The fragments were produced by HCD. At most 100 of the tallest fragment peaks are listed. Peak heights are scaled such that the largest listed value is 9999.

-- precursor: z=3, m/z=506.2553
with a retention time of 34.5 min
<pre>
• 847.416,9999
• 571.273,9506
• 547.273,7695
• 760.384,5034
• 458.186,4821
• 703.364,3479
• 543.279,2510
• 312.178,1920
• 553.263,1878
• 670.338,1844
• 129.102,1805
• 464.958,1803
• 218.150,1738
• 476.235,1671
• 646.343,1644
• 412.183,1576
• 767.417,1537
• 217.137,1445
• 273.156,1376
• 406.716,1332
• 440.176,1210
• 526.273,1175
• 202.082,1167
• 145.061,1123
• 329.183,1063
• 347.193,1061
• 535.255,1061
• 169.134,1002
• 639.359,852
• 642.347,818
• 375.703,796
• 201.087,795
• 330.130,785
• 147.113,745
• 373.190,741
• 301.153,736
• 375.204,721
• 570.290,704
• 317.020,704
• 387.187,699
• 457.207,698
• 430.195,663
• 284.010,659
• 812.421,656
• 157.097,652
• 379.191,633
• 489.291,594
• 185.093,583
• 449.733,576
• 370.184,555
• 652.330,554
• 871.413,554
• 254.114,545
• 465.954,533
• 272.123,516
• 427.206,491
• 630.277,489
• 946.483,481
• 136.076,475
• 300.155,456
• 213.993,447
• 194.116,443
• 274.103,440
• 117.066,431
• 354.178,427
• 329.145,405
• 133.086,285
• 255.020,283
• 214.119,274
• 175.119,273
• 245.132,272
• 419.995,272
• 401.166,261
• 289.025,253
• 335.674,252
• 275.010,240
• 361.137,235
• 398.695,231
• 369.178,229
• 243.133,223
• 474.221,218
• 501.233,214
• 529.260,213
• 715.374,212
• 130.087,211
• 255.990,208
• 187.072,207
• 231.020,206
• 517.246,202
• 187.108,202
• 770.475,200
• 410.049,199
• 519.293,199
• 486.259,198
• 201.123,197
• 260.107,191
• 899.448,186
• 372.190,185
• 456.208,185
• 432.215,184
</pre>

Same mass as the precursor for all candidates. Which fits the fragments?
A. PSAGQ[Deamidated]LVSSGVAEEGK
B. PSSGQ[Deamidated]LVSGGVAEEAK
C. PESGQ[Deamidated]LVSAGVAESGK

Answer: B (PSSGQ[Deamidated]LVSGGVAEEAK). Ion matches (b and y): 3 for A, 17 for B and 1 for C.

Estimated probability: 99%
Identified fragments: 117.066 internal SG-CO, 129.102 y1-H2O, 130.087 y1-NH3, 145.061 internal SG, 147.113 y1, 157.097 a2, 185.093 b2, 187.072 internal GQ[Deamidated], 187.108 internal VS, 201.087 internal AE, 201.123 y2-NH3, 202.082 internal SGG, 214.119 internal GGV, 218.150 y2, 243.133 internal Q[Deamidated]L, 254.114 b3-H2O, 272.123 b3, 274.103 internal SGQ[Deamidated], 300.155 internal GQ[Deamidated]L, 301.153 a4, 329.145 b4, 329.183 y3-H2O, 330.130 internal AEE, 347.193 y3, 361.137 internal SSGQ[Deamidated], 387.187 internal SGQ[Deamidated]L, 401.166 internal AEEA, 430.195 a5, 440.176 b5-H2O, 458.186 b5, 476.235 y4, 529.260 y5-H2O, 543.279 a6, 547.273 y5, 553.263 b6-H2O, 571.273 b6, 642.347 a7, 646.343 y6, 652.330 b7-H2O, 670.338 b7, 703.364 y7, 760.384 y8, 847.416 y9, 871.413 b10, 946.483 y10